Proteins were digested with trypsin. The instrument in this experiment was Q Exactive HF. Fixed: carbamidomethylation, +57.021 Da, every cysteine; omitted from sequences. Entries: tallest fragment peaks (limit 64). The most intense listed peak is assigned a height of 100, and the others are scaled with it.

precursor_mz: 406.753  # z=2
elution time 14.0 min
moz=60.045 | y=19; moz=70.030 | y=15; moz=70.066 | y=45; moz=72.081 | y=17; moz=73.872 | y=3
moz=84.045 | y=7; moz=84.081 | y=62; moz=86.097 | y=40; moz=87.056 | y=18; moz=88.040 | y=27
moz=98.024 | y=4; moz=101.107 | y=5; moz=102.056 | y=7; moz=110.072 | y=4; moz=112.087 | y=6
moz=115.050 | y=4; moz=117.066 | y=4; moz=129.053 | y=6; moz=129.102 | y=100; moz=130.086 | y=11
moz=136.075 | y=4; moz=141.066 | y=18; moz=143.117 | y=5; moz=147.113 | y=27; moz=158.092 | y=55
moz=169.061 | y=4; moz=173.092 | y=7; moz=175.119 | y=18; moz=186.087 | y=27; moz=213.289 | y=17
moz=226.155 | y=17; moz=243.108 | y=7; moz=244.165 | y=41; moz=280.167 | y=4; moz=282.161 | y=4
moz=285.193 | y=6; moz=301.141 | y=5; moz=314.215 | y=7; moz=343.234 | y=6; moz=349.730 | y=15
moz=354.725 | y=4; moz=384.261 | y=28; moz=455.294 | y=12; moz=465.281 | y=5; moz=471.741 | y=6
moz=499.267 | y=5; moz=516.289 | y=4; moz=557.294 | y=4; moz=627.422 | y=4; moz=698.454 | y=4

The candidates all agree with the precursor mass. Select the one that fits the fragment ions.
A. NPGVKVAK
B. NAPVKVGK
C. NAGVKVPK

C: NAGVKVPK. The b and y ion matches total 3 for A, 6 for B and 9 for C.

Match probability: 99%
Annotation: 70.07 (imm P), 72.08 (imm V), 84.08 (imm K-NH3), 87.06 (a(1)), 101.11 (imm K), 129.10 (y(1)-H2O), 130.09 (y(1)-NH3), 147.11 (y(1)), 158.09 (a(2)), 169.06 (b(2)-NH3), 186.09 (b(2)), 226.16 (y(2)-H2O), 243.11 (b(3)), 244.17 (y(2)), 285.19 (internal GVK), 314.22 (y(6)++), 343.23 (y(3)), 349.73 (y(7)++), 384.26 (internal GVKV), 627.42 (y(6)), 698.45 (y(7))